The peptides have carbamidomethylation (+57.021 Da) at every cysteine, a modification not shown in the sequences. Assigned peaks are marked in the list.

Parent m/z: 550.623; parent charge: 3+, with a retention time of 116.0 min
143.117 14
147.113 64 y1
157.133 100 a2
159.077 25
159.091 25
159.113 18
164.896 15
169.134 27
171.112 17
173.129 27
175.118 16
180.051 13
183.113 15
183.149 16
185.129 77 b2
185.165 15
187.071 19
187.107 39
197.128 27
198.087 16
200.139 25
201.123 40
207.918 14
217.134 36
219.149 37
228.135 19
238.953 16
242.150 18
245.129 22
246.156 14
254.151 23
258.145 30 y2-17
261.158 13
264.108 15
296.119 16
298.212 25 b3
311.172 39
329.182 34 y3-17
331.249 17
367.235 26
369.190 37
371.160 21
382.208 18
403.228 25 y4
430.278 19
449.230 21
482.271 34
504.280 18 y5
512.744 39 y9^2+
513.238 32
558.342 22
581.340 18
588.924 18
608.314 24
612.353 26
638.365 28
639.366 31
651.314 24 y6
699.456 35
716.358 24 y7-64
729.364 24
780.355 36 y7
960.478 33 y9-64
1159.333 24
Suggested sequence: ALLQSLPFEM[Oxidation]TGAQK
Estimated probability: 99%
Modifications: oxidation on M10
Calculated monoisotopic mass: 1648.8494 Da
Intensity explained: 31%
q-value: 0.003
Protein match: ATP-dependent DNA helicase RecG (B9G79_07595, A0A1Z3NDA2)
Organism: Bdellovibrio bacteriovorus
Observed mass: 1648.847 Da
Residues whose order the peaks leave open: A1-L2, Q4-L6, P7-F8, G12-Q14

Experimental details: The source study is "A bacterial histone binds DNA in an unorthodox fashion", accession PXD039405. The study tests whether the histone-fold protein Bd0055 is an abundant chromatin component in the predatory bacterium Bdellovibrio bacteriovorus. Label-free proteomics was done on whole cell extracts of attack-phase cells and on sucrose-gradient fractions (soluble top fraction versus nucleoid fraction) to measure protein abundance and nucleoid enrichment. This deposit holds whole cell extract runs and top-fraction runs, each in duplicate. The sample: organism: Bdellovibrio bacteriovorus; material: cells; extract: whole cell extract; method: Q Exactive, HCD, 120 min gradient. Proteolysis: trypsin. Fragmentation: HCD.